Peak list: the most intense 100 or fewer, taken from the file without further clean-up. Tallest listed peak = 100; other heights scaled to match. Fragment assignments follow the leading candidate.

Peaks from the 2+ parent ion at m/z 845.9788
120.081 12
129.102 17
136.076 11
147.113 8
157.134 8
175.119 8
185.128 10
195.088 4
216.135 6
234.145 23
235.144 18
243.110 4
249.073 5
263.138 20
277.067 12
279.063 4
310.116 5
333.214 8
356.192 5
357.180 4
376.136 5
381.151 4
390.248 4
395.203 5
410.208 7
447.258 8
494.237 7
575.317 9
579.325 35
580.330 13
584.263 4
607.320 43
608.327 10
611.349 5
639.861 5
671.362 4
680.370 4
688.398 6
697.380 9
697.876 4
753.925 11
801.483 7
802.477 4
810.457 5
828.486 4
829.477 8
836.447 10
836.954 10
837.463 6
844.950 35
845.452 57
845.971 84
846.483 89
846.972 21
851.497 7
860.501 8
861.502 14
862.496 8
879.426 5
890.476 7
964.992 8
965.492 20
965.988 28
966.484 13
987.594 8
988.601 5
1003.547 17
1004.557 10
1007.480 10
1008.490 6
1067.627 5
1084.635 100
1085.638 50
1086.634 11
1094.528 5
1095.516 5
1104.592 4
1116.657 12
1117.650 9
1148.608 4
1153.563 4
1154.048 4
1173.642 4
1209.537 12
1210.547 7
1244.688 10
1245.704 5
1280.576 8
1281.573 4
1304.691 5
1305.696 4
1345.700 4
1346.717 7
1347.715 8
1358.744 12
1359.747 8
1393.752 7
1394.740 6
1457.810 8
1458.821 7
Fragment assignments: 147.113 y1, 234.145 y2, 333.214 y3, 447.258 y4, 575.317 y5, 688.398 y6, 801.483 y7, 987.594 y9, 1084.635 y10, 611.349 y11²⁺, 639.861 y12²⁺, 1393.752 y13, 697.380 y13²⁺, 753.925 y14²⁺, 810.457 y15²⁺, 185.128 b2, 607.320 b6, 890.476 b9, 1003.547 b10, 1116.657 b11, 1244.688 b12, 1358.744 b13, 1457.810 b14, 129.102 y1-H2O, 216.135 y2-H2O, 671.362 y6-NH3, 1067.627 y10-NH3, 157.134 a2, 579.325 a6, 195.088 int. GH, 243.110 int. QN, 310.116 int. DGH, 356.192 int. LQN, 580.330 a6 isotope, 608.327 b6 isotope, 697.876 y13²⁺ isotope, 988.601 y9 isotope, 1004.557 b10 isotope, 1085.638 y10 isotope, 1086.634 y10 2nd isotope, 1359.747 b13 isotope, 1458.821 b14 isotope
Ranking:
1) ALIDGHPSVLLQNVSK (secure, 99%)
Modifications: none
Formula: C75H127N21O23
Theoretical neutral mass: 1689.9414 Da
Error: +1.0 ppm
Matched intensity: 44%
Bond coverage: 14 of 15

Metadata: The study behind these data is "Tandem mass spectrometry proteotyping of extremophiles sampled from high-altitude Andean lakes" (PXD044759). Environmental isolates cultivated from high-altitude Andean lakes were identified by tandem mass spectrometry proteotyping and compared with 16S rRNA gene sequencing. This dataset holds the shotgun proteome of isolate SS13, a potential new genus related to Chromatiaceae/Alteromonadaceae, searched against a Rheinheimera pan-proteome and its own genome-derived database. The sample: organism: unclassified Chromatiaceae bacterium; strain: isolate SS13; material: cells. Proteolysis: trypsin. Measured on Q Exactive HF.